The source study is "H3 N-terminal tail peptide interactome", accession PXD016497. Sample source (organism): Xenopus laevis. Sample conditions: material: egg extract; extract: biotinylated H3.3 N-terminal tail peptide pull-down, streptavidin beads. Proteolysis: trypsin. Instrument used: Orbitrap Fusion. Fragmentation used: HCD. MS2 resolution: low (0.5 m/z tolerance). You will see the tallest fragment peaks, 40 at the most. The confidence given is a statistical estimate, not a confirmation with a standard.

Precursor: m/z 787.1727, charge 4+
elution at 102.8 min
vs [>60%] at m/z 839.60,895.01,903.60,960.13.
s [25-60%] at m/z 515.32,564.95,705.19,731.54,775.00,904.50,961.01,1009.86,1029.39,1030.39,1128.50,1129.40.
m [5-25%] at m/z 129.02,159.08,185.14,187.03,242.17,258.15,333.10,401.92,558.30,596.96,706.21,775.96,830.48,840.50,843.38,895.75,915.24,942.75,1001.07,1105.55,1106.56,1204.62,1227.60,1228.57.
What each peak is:
  333.10 y3+ +GEK
  1105.55 y9+
  1204.62 y10+ +V
  731.54 y13++ +GSL
  775.00 y14++ +S
  839.60 y15++ +E
  903.60 y16++ +Q
  960.13 y17++ +I
  1009.86 y18++ +V
  187.03 b2+ +SV
  558.30 b5+ +YAH
  705.19 b6+ +F
  401.92 b7++ +P
  1029.39 b9+ +IN
  515.32 b9++
  1128.50 b10+ +V
  564.95 b10++
  1227.60 b11+ +V
  843.38 b15++
  129.02 y1-H2O+
  258.15 y2-H2O+
  830.48 y15-H2O++
  159.08 a2+
  915.24 b8+ or b17++
  1030.39 b9+ 13C
  1106.56 y9+ 13C
  1228.57 b11+ 13C
Matches:
1) SVYAHFPINVVIQESGSLVEIRNFLGEK (firm, 99%)
Formula: C144H225N37O42
Mass error: +0.3 ppm
Share of listed intensity explained: 71%
Bonds covered: 14 of 27
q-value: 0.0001